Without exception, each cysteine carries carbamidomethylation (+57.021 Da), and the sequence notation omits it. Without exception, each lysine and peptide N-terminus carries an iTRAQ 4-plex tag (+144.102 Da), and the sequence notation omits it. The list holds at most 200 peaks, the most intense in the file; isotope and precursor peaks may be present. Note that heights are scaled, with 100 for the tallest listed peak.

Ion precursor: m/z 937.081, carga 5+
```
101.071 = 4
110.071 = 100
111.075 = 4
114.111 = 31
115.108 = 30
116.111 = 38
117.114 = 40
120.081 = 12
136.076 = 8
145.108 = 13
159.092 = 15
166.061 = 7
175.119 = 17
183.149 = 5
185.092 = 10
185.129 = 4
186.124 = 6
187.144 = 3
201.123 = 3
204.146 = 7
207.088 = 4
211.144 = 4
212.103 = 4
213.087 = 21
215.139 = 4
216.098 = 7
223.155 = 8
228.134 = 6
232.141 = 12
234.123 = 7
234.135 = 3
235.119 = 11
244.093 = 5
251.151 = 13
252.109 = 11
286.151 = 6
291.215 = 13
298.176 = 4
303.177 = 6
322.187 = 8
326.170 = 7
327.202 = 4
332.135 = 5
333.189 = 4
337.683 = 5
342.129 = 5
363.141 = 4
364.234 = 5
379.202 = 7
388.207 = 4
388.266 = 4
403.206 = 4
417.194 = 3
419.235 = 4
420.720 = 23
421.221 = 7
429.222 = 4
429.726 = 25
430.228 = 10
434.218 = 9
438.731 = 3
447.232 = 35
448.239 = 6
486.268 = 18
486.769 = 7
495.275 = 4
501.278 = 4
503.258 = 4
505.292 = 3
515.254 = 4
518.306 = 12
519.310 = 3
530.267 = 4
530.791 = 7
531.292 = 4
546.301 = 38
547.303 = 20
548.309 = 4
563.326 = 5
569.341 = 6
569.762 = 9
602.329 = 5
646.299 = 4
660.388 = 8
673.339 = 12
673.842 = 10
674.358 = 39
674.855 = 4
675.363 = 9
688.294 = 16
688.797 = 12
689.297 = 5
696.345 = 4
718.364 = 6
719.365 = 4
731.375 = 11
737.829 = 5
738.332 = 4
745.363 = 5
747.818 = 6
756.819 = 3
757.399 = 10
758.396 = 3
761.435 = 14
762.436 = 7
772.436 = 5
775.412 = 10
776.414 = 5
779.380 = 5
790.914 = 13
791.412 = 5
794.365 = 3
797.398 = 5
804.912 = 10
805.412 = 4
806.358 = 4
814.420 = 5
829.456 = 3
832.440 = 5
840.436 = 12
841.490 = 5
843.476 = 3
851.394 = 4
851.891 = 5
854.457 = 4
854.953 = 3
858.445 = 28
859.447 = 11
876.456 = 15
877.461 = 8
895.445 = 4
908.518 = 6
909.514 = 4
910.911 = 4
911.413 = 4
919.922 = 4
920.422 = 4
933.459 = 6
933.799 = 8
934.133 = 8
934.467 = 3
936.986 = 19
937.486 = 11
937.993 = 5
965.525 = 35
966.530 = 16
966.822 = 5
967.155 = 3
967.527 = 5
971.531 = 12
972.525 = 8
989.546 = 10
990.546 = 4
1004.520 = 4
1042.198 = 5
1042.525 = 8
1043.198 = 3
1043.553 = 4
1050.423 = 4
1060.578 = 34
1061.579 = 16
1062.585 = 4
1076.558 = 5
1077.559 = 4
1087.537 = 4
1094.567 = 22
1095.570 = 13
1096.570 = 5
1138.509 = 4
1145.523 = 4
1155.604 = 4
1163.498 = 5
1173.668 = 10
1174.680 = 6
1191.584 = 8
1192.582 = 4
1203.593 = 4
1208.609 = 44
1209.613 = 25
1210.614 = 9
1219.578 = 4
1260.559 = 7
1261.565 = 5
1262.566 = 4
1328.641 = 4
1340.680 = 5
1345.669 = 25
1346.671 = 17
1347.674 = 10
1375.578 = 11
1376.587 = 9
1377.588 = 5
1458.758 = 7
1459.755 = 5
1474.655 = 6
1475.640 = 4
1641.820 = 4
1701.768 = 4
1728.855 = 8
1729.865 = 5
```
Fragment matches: 110.071 [immonium H], 1208.609 [y(10)], 117.114 [reporter ion], 674.358 [b(5)], 546.301 [b(4)], 116.111 [reporter ion], 447.232 [b(3)], 965.525 [y(8)], 1060.578 [b(9)], 114.111 [reporter ion], 115.108 [reporter ion], 858.445 [b(7)-H2O], 1345.669 [y(11)], 1209.613 [y(10) iso1], 1094.567 [y(9)], 213.087 [int. PD], 547.303 [b(4) iso1], 1346.671 [y(11) iso1], 175.119 [y(1)], 966.530 [y(8) iso1], 1061.579 [b(9) iso1], 876.456 [b(7)], 761.435 [y(6)], 145.108 [tag ion], 251.151 [int. LH], 1095.570 [y(9) iso1], 673.339 [y(11)++], 120.081 [immonium F], 232.141 [b(1)], 518.306 [a(4)], 971.531 [b(8)-H2O], 252.109 [int. HN], 235.119 [int. HP], 859.447 [b(7)-H2O iso1], 775.412 [b(6)], 989.546 [b(8)], 430.228 [int. VQTT], 185.092 [int. PD-CO], 1173.668 [b(10)], 1347.674 [y(11) iso2], 757.399 [b(6)-H2O], 673.842 [y(11)++ iso1], 1210.614 [y(10) iso2], 434.218 [y(3)], 675.363 [b(5) iso1], 660.388 [y(5)], 934.133 [b(22)+++ iso2], 877.461 [b(7) iso1], 223.155 [int. LH-CO], 1191.584 [y(10)-NH3], 933.799 [b(22)+++ iso1], 322.187 [y(5)-NH3++], 1042.525 [b(25)+++ iso1], 326.170 [int. PDI], 216.098 [int. TN], 204.146 [a(1)], 1458.758 [y(12)], 762.436 [y(6) iso1], 448.239 [b(3) iso1], 933.459 [b(22)+++], 303.177 [y(2)], 228.134 [int. VQ], 1174.680 [b(10) iso1], 286.151 [y(2)-NH3], 1096.570 [y(9) iso2], 967.527 [y(8) iso2], 776.414 [b(6) iso1], 1459.755 [y(12) iso1], 1076.558 [y(9)-H2O], 364.234 [int. LLH], 602.329 [int. KDDV], 1042.198 [b(25)+++], 244.093 [int. NE], 111.075 [immonium H iso1], 1062.585 [b(9) iso2], 101.071 [immonium Q], 215.139 [int. TL], 327.202 [int. VLN], 990.546 [b(8) iso1], 185.129 [int. LA], 531.292 [int. EEK], 1192.582 [y(10)-NH3 iso1], 333.189 [b(2)], 1043.553 [b(9)-NH3], 419.235 [a(3)], 548.309 [b(4) iso2], 1328.641 [y(11)-NH3], 503.258 [int. KDD], 429.222 [b(3)-H2O], 1077.559 [y(9)-H2O iso1], 934.467 [b(22)+++ iso3], 417.194 [y(3)-NH3], 758.396 [b(6)-H2O iso1], 187.144 [int. TL-CO], 519.310 [a(4) iso1]
Matches: {"STNVQTTLALLHPDICEEEKDDVLNVIHNEGFTILMQR": "99%"}
Modified residues: only the fixed ones
Theoretical neutral mass: 4680.3771 Da
Bonds covered: 22 of 37
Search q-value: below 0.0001
Source protein: Thioredoxin domain-containing protein 3 (Nme8, Q715T0)
Species: Mus musculus

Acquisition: This one is from Mus musculus. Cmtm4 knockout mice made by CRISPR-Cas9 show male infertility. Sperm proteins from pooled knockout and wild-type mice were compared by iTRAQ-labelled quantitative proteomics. Sample conditions: material: sperm; itraq mix: Cmtm4 knockout and wild type. The enzyme used for digestion was trypsin. The spectra were recorded on Q Exactive.